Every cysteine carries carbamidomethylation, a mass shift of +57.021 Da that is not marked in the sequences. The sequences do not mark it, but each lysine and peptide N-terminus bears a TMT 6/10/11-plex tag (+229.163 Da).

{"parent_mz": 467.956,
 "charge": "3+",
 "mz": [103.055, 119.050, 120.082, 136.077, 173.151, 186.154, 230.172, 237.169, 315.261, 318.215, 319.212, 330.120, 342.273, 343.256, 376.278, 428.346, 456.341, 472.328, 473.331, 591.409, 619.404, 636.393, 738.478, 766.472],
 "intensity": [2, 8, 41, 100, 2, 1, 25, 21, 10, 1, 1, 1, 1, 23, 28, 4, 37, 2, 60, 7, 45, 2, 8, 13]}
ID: IIYFYPK 0.99
Molecular formula: C66[13C]8H110N10[15N]2O14
Calculated mass: 1400.8474 Da
Backbone bonds with an ion: 6 of 6
Species: Cupriavidus necator
Observed mass: 1400.846 Da
Residues whose order the peaks leave open: none
Explained peaks: y1 = 376.278 | y2 = 473.331 | y2^2 = 237.169 | y3 = 636.393 | b1 = 343.256 | b2 = 456.341 | b3 = 619.404 | b4 = 766.472 | a1 = 315.261 | a2 = 428.346 | a3 = 591.409 | a4 = 738.478 | imm(F) = 120.082 | imm(Y) = 136.077 | whole tag = 230.172

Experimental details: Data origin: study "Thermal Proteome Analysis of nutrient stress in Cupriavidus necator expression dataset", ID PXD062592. Material from Cupriavidus necator H16 was analysed. Proteins were digested with trypsin. Instrument of acquisition: Q Exactive. These are deconvoluted peaks, so an ion of higher charge, the precursor included, can appear at its 1+ m/z.